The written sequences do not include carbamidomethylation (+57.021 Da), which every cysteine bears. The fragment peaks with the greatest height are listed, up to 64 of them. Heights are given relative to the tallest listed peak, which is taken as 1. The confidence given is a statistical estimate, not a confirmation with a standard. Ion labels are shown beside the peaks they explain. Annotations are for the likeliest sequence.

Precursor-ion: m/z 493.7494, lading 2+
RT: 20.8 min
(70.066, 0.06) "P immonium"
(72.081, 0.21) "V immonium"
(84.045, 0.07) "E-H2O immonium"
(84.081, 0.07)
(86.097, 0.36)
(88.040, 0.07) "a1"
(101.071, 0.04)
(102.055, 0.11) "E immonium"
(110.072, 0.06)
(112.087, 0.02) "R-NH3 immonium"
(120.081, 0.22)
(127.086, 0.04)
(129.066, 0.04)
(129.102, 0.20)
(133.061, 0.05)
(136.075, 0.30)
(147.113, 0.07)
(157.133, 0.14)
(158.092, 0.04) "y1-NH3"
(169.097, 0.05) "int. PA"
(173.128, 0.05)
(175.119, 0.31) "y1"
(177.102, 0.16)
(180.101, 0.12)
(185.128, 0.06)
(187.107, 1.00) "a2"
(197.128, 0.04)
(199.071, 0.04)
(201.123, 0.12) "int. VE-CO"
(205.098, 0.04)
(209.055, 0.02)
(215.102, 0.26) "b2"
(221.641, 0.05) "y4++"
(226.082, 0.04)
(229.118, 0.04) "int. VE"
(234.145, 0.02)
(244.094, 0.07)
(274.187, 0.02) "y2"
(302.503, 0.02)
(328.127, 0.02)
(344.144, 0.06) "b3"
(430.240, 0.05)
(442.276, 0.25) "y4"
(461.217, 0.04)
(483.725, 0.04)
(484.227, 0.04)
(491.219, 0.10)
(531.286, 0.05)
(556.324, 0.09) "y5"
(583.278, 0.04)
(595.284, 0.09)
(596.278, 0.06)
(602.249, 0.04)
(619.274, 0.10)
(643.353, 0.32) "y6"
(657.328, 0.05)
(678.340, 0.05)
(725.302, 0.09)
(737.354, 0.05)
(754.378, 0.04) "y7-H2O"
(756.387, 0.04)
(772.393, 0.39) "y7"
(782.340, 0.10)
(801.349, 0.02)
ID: DVESNPAVR
Probability correct: 0.99
Theoretical neutral mass: 985.4829 Da
Mass error: +1.4 ppm
Explained intensity: 52%
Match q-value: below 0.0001
Source protein: Trifunctional enzyme subunit alpha, mitochondrial (A0A7M7GF85)
Position in protein: 79-87
Species: Nasonia vitripennis
Order taken from the database: D1-V2, P6-A7

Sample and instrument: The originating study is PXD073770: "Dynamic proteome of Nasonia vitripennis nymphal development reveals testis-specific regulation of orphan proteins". The sample material stems from Nasonia vitripennis. Digestion of the proteins employed trypsin. The measurements were made on Q Exactive HF.